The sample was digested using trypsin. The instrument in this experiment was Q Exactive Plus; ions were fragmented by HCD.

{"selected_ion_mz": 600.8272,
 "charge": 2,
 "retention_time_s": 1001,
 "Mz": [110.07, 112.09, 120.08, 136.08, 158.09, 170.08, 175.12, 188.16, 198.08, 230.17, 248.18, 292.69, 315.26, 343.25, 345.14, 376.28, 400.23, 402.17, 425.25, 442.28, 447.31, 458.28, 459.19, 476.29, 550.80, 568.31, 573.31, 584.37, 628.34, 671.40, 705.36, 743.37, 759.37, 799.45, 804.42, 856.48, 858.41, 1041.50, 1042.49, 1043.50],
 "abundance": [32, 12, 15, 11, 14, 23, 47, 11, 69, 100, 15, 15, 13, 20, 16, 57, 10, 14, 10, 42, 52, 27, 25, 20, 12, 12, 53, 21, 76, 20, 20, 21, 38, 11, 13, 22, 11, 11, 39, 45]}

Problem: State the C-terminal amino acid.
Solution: R = arginine.

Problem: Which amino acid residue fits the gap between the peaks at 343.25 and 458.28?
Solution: Difference 115.03, in line with aspartate (D) (residue mass 115.03).

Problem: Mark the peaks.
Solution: y1 175.12, y4 442.28, y6 628.34, y7 743.37, b1 343.25, b2 458.28, b3 573.31, b5 759.37, y1-NH3 158.09, y4-NH3 425.25, a1 315.26, imm(R-NH3) 112.09, cleaved tag 230.17

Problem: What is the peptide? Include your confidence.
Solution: [TMT6plex]-LDN[Deamidated]GEPLGR - firm

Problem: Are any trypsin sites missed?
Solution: No.

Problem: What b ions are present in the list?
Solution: b1, b2, b3 and b5.

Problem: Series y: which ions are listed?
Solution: y1, y4, y6 and y7.